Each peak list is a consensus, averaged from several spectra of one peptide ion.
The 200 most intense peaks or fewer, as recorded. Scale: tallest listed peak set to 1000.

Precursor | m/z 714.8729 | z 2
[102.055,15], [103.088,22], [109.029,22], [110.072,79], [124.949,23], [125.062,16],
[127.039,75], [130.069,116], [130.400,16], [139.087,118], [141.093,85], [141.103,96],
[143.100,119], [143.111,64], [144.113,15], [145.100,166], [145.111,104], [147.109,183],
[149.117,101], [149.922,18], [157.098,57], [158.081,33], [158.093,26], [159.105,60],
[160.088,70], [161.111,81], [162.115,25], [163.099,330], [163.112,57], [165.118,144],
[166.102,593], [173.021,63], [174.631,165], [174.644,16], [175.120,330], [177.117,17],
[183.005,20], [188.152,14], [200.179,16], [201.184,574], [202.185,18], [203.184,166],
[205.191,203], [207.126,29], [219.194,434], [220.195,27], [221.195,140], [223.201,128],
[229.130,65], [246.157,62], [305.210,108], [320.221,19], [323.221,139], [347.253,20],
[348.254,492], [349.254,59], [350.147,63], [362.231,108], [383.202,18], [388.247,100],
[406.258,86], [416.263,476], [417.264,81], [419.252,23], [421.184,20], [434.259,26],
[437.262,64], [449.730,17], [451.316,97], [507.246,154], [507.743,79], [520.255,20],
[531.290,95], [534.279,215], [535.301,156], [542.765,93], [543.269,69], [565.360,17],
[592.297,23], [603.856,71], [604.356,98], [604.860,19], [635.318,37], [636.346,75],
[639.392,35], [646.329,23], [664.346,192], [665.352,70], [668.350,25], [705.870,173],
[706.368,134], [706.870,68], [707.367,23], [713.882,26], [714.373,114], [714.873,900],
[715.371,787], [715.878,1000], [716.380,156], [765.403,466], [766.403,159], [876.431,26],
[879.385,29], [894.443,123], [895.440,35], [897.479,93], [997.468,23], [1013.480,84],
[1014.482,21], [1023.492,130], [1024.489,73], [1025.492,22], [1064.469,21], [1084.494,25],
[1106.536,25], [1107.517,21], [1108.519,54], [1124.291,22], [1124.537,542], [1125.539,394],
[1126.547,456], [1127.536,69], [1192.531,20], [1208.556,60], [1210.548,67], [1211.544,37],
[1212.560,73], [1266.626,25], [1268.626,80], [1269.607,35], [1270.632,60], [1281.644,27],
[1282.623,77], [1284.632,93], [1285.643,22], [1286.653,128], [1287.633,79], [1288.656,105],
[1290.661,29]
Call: (itraq8)-TEEPHDAVAR [almost certain]
Modified residues: an iTRAQ 8-plex tag on the N-terminus
Theoretical neutral mass: 1427.7312 Da
Bond coverage: 9 of 9
Protein match: 2-octaprenylphenol hydroxylase (ubiI, P25535)
Organism: Escherichia coli
Order taken from the database: none
Assignments: 102.06 imm(E), 110.07 imm(H), 158.09 y1-NH3, 175.12 y1, 229.13 y2-NH3, 246.16 y2, 305.21 cleaved tag, 350.15 internal PHD, 383.20 y7^2, 406.26 b1, 416.26 y4, 417.26 y4 M+1, 421.18 internal PHDA, 449.73 b5^2, 507.25 b6^2, 507.74 b6^2 M+1, 520.26 internal PHDAV, 531.29 y5, 535.30 b2, 542.77 b7^2, 543.27 b7^2 M+1, 592.30 b8^2, 636.35 a3, 646.33 b3-H2O, 664.35 b3, 665.35 b3 M+1, 668.35 y6, 705.87 precursor-H2O^2, 706.37 precursor-H2O^2 M+1, 706.87 precursor-H2O^2 M+2, 707.37 precursor-H2O^2 M+3, 714.87 precursor^2, 715.37 precursor^2 M+1, 715.88 precursor^2 M+2, 716.38 precursor^2 M+3, 765.40 y7, 766.40 y7 M+1, 876.43 y8-H2O, 894.44 y8, 895.44 y8 M+1, 1013.48 b6, 1014.48 b6 M+1, 1023.49 y9, 1024.49 y9 M+1, 1025.49 y9 M+2

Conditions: The sample originates from Escherichia coli. The experiment used HCD for fragmentation.